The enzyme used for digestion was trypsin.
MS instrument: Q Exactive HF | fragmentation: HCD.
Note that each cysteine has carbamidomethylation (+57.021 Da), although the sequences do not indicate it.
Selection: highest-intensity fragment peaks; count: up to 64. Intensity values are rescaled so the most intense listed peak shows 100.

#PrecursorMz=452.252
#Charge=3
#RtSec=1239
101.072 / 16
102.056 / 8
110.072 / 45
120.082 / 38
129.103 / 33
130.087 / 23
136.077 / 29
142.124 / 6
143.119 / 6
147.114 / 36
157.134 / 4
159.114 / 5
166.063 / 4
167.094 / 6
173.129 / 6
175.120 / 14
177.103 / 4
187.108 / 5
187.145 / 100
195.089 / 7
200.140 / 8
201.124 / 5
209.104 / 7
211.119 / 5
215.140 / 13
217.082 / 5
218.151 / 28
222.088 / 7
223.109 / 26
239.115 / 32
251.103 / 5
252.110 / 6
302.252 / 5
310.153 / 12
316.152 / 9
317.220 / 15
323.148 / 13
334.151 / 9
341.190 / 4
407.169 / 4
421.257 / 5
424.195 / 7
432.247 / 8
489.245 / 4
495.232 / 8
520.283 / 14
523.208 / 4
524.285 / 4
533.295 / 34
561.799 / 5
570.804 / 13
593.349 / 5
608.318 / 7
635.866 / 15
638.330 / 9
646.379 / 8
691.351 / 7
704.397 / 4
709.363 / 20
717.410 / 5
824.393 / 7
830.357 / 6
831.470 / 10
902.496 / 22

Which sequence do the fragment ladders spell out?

In neutral form, the 3+ precursor at m/z 452.252 has a mass of 1353.734 Da.

y series, C-terminal residue first, counted from water plus a proton (19.018):
y1 147.114: +128.096 = K
y2 218.151: +71.037 = A
y3 317.220: +99.069 = V
y4 432.247: +115.027 = D
y5 533.295: +101.048 = T
y6 646.379: +113.084 = L/I
y8 831.470: +185.091 = possibly A + N, or G + Q
y9 902.496: +71.026 = A
Beyond the last y ion, up to the whole peptide (MH+): 452.25 = an unassigned stretch

b ions: N-terminus first, starting mass one proton (1.007):
b2 215.140: +214.133 = possibly L/I + T
b? 524.285: +309.145 = an unassigned stretch
b? 638.330: +114.045 = N
b? 709.363: +71.033 = A

The complement of y 902.496 lies 238.11 from b 215.140: possibly H + T

That gives (214.133 Da)(238.11 Da)ANALTDVAK; these steps do not settle the rest. L is written for L/I.

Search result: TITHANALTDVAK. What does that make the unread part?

The gap of 214.133 is TI, calculated 214.132.
The gap of 238.11 is TH, calculated 238.107.
The peptide's calculated mass is 1353.725 Da.

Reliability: 99%
Annotation: 110.072 (imm. H), 129.103 (y1-H2O), 130.087 (y1-NH3), 147.114 (y1), 159.114 (y3++), 187.145 (a2), 200.140 (y2-H2O), 201.124 (y2-NH3), 209.104 (internal HA), 211.119 (internal TH-CO), 215.140 (b2), 217.082 (internal TD), 218.151 (y2), 239.115 (internal TH), 310.153 (internal THA), 316.152 (internal TDV), 317.220 (y3), 323.148 (internal HAN), 424.195 (internal THAN), 432.247 (y4), 520.283 (y10++), 524.285 (b5), 533.295 (y5), 561.799 (y11-H2O++), 570.804 (y11++), 638.330 (b6), 646.379 (y6), 691.351 (b7-H2O), 709.363 (b7), 831.470 (y8), 902.496 (y9)